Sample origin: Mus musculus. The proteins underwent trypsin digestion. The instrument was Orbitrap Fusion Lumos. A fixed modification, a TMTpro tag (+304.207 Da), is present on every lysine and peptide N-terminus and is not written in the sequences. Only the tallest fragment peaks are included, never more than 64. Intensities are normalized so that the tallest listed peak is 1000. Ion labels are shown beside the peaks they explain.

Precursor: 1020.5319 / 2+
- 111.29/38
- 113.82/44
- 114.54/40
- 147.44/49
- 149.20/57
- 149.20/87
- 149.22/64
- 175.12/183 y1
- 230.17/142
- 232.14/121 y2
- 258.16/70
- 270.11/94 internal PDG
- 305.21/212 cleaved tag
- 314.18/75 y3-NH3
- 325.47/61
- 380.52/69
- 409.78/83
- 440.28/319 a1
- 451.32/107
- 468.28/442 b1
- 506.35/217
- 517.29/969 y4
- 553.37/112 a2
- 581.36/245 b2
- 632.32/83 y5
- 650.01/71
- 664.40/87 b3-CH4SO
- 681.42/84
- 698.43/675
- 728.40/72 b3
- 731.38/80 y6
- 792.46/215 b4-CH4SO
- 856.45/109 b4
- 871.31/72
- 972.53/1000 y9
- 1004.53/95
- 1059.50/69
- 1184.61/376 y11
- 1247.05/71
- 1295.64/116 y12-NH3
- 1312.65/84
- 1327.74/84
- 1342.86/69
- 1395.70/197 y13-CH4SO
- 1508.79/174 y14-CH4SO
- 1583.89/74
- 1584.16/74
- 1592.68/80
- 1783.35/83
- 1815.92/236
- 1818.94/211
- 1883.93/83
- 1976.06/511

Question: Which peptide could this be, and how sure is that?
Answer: YLM(+15.99)QPDGLAVDWVGR
Confidence: 99%

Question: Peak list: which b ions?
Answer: b1, b2, b3 and b4.